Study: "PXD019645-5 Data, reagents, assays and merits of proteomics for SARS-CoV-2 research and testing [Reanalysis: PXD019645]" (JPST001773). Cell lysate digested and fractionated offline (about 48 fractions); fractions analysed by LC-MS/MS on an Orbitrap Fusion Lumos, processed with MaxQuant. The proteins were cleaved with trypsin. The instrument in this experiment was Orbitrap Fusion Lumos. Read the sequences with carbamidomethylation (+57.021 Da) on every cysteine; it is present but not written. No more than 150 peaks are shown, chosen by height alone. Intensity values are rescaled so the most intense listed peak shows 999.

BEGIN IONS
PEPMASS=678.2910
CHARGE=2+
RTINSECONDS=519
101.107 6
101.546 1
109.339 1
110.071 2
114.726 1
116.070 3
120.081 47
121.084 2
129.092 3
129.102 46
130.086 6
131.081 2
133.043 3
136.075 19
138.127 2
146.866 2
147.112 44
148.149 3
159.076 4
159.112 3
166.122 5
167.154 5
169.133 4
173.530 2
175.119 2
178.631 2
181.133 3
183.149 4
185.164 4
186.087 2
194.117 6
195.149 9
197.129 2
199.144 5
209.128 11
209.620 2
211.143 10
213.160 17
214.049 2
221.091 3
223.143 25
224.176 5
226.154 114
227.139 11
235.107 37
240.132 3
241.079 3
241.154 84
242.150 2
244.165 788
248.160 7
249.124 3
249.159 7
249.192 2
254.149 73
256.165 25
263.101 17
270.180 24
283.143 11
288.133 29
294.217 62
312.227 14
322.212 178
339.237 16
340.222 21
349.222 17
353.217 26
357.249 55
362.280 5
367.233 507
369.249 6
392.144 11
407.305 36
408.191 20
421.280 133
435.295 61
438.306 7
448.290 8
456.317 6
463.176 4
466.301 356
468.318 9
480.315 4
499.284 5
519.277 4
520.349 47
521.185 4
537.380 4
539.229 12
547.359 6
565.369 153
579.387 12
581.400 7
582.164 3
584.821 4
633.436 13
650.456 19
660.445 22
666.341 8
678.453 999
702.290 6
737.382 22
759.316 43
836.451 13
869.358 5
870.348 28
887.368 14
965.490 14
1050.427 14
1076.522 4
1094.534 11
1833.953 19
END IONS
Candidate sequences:
1) GTFYQGYMCTK (highly likely)
Molecular formula: C60H86N14O18S2 | Theoretical neutral mass: 1354.5686 Da | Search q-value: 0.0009 | Precursor neutral mass: 1354.567 Da
Ion assignments:
* 147.11 = y1
* 248.16 = y2
* 408.19 = y3
* 539.23 = y4
* 702.29 = y5
* 759.32 = y6
* 887.37 = y7
* 1050.43 = y8
* 159.08 = b2
* 129.10 = y1-18
* 130.09 = y1-17
* 869.36 = y7-18
* 870.35 = y7-17
* 288.13 = b3-18
* 131.08 = a2
* 101.11 = imm K
* 120.08 = imm F
* 133.04 = imm C(cam)
* 136.08 = imm Y
* 121.08 = imm F+i